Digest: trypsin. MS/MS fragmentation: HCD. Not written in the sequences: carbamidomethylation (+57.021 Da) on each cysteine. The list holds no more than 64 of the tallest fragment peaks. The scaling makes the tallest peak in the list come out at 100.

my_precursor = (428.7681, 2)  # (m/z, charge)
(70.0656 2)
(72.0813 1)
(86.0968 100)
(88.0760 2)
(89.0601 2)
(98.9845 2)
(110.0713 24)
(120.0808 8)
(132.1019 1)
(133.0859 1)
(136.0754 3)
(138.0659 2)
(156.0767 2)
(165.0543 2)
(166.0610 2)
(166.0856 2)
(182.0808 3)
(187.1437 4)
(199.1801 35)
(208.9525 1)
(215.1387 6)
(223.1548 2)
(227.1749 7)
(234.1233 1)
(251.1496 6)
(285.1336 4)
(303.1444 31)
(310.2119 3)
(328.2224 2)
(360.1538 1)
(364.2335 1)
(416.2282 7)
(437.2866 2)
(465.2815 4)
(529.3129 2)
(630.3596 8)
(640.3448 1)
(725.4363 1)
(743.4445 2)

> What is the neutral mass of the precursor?
Taking the proton mass 1.00728 off the m/z and then multiplying by 2 gives 855.522 Da.

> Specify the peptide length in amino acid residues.
7 amino acid residues.

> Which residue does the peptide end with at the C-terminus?
That is phenylalanine (F).

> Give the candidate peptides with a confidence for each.
LLTIIHF
How sure: 0.99

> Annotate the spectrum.
86.10,immonium L/I
110.07,immonium H
120.08,immonium F
166.09,y1
187.14,internal LT-28
199.18,a2
215.14,internal LT
223.15,internal IH-28
227.17,b2
251.15,internal IH
285.13,y2-18
303.14,y2
310.21,b3-18
328.22,b3
364.23,internal IIH
416.23,y3
465.28,internal TIIH
529.31,y4
630.36,y5
725.44,y6-18
743.44,y6